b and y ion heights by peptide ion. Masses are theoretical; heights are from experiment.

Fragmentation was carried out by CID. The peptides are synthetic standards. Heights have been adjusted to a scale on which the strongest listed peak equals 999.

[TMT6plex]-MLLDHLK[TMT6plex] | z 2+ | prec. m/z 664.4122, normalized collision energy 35
626.419=999 (y3), 702.406=999 (b4), 376.276=280 (y1),
587.379=230 (b3), 489.360=190 (y2), 474.295=170 (b2),
741.446=170 (y4), 361.211=140 (b1), 839.465=140 (b5),
854.530=130 (y5), 952.549=130 (b6), 967.614=130 (y6),
484.311=30 (y6++)

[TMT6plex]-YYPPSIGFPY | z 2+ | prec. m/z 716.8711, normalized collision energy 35
1154.608=999 (b8), 279.134=569 (y2), 950.518=120 (b6),
837.434=60 (b5), 483.224=50 (y4), 556.297=50 (b2),
596.308=50 (y5), 877.445=50 (y8), 1007.540=50 (b7),
426.202=30 (y3)

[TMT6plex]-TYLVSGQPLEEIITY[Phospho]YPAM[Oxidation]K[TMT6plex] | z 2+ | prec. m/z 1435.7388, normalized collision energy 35
978.546=999 (b7), 1672.936=490 (b13), 1892.932=480 (y13),
1559.852=440 (b12), 691.401=420 (y4), 706.434=410 (b4),
1198.542=410 (y7), 607.365=350 (b3), 854.464=350 (y5),
1311.626=310 (y8), 1317.725=300 (b10), 1188.683=230 (b9),
1446.768=220 (b11), 793.466=210 (b5), 1097.494=180 (y6),
494.281=130 (b2), 1795.879=130 (y12), 850.487=110 (b6),
1773.984=100 (b14), 523.311=60 (y2), 1075.599=50 (b8),
1270.634=50 (y19++), 1553.752=50 (y10), 1083.026=40 (y16++),
1132.560=40 (y17++), 1424.710=40 (y9), 1682.795=40 (y11),
594.348=20 (y3)

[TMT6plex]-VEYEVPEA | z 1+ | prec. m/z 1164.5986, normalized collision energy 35
849.456=999 (b5), 750.387=639 (b4), 1075.551=140 (b7),
621.345=70 (b3), 458.281=60 (b2), 946.508=20 (b6),
836.367=10 (y7)

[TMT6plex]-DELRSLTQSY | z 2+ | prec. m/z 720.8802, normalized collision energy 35
630.343=999 (b9++), 587.324=811 (b3), 967.521=735 (y8),
474.240=528 (b2), 345.197=471 (b1), 1096.563=452 (y9),
522.798=189 (b7++), 698.336=132 (y6), 415.732=94 (b5++),
472.274=94 (b6++), 743.425=94 (b4), 854.437=94 (y7),
1044.589=94 (b7), 1172.647=94 (b8), 269.113=75 (y2),
943.541=75 (b6), 830.457=38 (b5), 397.172=19 (y3),
498.219=19 (y4)